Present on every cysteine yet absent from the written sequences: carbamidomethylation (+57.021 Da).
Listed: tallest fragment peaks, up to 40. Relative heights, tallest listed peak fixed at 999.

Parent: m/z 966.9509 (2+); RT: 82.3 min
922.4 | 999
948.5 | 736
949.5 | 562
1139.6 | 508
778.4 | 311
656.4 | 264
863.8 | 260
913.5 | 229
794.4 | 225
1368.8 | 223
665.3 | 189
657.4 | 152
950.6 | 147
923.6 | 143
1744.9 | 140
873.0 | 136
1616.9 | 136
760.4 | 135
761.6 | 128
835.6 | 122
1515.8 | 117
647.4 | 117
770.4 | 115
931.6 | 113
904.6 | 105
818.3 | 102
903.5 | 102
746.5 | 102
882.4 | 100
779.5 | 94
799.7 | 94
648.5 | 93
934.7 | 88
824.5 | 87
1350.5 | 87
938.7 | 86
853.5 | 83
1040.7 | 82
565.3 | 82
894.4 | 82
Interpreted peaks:
* 565.3 = y5
* 882.4 = b8
* 1139.6 = b11 +SAV
* 1368.8 = b13 +TQ
* 1515.8 = b14 +F
* 1616.9 = b15 +T
* 1744.9 = b16 +Q
Best hit: YGYQTGPDSAVTQFTQVA
Probability: 0.90
PTMs: none
Calculated mass: 1931.8901 Da
Explained intensity: 17%
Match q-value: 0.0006
Termini: one end was not made by the enzyme

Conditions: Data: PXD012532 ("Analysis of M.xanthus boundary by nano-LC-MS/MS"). The sample was sourced from Myxococcus xanthus DK 1622. Proteomics of Myxococcus xanthus colony boundaries formed between wild-type DK1622 and the incompatible immunity mutant ΔMXAN_0049 on agar plates. Cells from the boundary zone are compared with cells from non-boundary interaction zones (DK1622 against DK1622 and ΔMXAN_0049 against ΔMXAN_0049), with three biological replicates each. Experimental condition: strain: DK1622; material: colony cells from interaction zone; medium: CTT agar (1.5%); pairing: wild type with wild type (non-boundary); genotype: wild type. Proteins were subjected to digestion with trypsin. Recorded with CID fragmentation (instrument: LTQ Orbitrap Velos). Fragment masses are of low resolution, good to about 0.5 m/z.